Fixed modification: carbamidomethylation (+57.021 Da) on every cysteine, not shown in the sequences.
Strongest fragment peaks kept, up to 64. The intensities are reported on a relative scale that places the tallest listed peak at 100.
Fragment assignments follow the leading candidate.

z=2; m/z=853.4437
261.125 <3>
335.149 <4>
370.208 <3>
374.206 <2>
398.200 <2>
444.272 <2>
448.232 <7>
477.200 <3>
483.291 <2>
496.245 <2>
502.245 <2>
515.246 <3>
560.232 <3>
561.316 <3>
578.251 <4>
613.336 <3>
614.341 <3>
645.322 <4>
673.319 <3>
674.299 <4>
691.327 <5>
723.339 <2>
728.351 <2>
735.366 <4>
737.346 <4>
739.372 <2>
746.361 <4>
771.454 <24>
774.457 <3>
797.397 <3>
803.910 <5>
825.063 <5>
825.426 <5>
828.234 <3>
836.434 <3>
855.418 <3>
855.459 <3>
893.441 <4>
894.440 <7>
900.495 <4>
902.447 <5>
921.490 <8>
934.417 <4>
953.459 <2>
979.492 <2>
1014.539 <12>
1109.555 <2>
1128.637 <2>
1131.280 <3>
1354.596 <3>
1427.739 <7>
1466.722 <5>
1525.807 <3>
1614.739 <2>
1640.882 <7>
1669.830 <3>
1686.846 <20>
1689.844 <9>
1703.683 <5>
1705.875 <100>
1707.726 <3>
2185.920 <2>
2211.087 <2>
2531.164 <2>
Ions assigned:
737.35	y7+
893.44	y9+
803.91	y16++
613.34	b6+
1705.88	p+
First choice: VPTMALTVGVGTVM[Oxidation]DAK [0.80]; or something else [0.20]

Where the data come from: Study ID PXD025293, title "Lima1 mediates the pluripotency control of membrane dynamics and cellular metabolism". Source organism: Mus musculus. Proteolysis was carried out with trypsin. Acquisition instrument: timsTOF Pro. Where isotope peaks gave a fragment's charge, it was converted to its singly charged m/z.